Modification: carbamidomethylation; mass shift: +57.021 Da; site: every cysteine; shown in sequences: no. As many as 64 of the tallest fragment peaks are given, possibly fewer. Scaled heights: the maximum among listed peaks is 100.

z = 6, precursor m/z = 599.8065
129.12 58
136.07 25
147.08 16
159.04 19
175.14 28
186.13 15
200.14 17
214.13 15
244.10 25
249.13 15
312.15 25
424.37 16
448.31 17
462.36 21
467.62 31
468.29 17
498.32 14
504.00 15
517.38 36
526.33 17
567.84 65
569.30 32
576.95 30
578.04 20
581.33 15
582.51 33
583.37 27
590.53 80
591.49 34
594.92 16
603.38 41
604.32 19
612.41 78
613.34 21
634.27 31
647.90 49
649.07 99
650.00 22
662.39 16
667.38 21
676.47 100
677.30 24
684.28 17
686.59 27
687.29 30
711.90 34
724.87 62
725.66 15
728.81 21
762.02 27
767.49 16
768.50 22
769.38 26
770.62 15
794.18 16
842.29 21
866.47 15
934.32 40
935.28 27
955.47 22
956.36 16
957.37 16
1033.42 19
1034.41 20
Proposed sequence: GAGVGGHHHLAGTAAGANIGRPGVGASVMVSYDKEHR
Probability correct: 0.99
Alternatives: -
Modifications: none; Molecular formula: C152H241N53O47S; Theoretical neutral mass: 3592.7818 Da; Matched intensity: 42%; Backbone bonds with an ion: 17 of 36; Species: Drosophila melanogaster; Measured neutral mass: 3592.795 Da
Matched peaks: 129.12 b2, 136.07 imm. Y, 175.14 y1, 186.13 b3, 312.15 y2, 462.36 b10(2+), 526.33 b12(2+), 569.30 y4, 576.95 b13(2+), 612.41 b14(2+), 647.90 b15(2+), 649.07 y18(3+), 676.47 b16(2+), 684.28 y5, 724.87 y20(3+), 767.49 y22(3+), 866.47 y16(2+), 934.32 y7, 935.28 y7 M+1, 1033.42 y8

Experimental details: Species listed for the study: Drosophila melanogaster and Homo sapiens. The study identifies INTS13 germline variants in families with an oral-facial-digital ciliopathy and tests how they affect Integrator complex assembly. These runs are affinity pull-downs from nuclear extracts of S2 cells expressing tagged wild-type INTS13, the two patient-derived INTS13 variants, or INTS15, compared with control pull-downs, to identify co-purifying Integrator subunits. Experimental condition: strain: S2. The digestion used trypsin. Acquisition was done on Orbitrap Fusion. Fragment masses are of low resolution, good to about 0.5 m/z.